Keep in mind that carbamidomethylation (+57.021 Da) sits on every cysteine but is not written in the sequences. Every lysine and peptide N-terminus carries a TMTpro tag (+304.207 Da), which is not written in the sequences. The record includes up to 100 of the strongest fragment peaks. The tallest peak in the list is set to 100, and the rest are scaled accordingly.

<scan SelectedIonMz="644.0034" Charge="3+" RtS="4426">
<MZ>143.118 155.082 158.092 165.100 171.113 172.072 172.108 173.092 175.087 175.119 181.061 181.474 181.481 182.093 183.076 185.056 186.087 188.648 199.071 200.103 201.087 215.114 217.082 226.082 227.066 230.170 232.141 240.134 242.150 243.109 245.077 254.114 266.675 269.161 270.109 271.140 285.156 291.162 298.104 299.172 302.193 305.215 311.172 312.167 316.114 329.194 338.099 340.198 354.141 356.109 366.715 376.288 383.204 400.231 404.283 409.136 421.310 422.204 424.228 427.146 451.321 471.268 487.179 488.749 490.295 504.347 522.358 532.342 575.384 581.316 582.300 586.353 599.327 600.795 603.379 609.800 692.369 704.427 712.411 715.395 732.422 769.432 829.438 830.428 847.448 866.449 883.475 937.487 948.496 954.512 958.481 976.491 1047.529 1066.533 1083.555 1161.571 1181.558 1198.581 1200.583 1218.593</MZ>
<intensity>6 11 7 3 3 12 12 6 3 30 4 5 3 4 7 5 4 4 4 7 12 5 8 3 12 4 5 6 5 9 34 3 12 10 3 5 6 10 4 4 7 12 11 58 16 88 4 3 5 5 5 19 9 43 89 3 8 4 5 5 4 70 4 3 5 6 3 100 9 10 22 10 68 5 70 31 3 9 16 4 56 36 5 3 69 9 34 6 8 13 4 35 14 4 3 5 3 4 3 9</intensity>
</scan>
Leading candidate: VQAEDEANGLQAAPGR
Probability: 0.99
PTMs: only the fixed ones | Molecular formula: C74[13C]7H133N23[15N]2O29 | Monoisotopic mass: 1928.9877 Da | Precursor mass error: +0.4 ppm | Protein's organism: Mus musculus | Residues the ladder does not order: none
Peak identities: y1 +R (175.119) | y2 +G (232.141) | y3 +P (329.194) | y3 2+ (165.100) | y4 +A (400.231) | y5 +A (471.268) | y6 +Q (599.327) | y7 +L (712.411) | y8 +G (769.432) | y9 +N (883.475) | y10 +A (954.512) | y11 +E (1083.555) | y12 +D (1198.581) | b1 +V (404.283) | b2 +Q (532.342) | b3 +A (603.379) | b4 +E (732.422) | b5 +D (847.448) | b6 +E (976.491) | b7 +A (1047.529) | b8 +N (1161.571) | b9 +G (1218.593) | y1-NH3 (158.092) | y2-NH3 (215.114) | y3-NH3 (312.167) | y4-NH3 (383.204) | y6-NH3 (582.300) | y9-NH3 (866.449) | y10-NH3 (937.487) | y11-NH3 (1066.533) | y12-NH3 (1181.558) | b3-NH3 (586.353) | b4-NH3 (715.395) | b5-H2O (829.438) | b5-NH3 (830.428) | b6-H2O (958.481) | b9-H2O (1200.583) | a1 (376.288) | a2 (504.347) | a3 (575.384) | a4 (704.427) | a6 (948.496) | internal-GL-CO (143.118) | internal-PG (155.082) | internal-GL (171.113) | internal-NG (172.072) | internal-QA-CO (172.108) | internal-AE-CO (173.092) | internal-AE-H2O (183.076) | internal-AN (186.087) | internal-QA (200.103) | internal-AE (201.087) | internal-ED-CO (217.082) | internal-ED-H2O (227.066) | internal-AAP (240.134) | internal-LQ (242.150) | internal-ANG (243.109) | internal-ED (245.077) | internal-QAA (271.140) | internal-NGL (285.156) | internal-AED-H2O (298.104) | internal-GLQ (299.172) | internal-AED (316.114) | tag ion (305.215)

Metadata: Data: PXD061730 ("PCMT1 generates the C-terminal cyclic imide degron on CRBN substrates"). Species in the dataset: Homo sapiens and Mus musculus. Urea lysis, reduction and alkylation, methanol-chloroform precipitation, Lys-C/trypsin digestion, TMTpro 16-plex labelling, high-pH reverse-phase fractionation into 20 pooled fractions, LC-MS/MS on an Orbitrap Eclipse. Conditions of this sample: run type: fraction series; material: hippocampus; tmt channels: wild type and Crbn knockout mice (4 each); fraction: 7. The proteins were cleaved with trypsin. Peptides were fragmented with HCD and the spectra were recorded on Orbitrap Eclipse.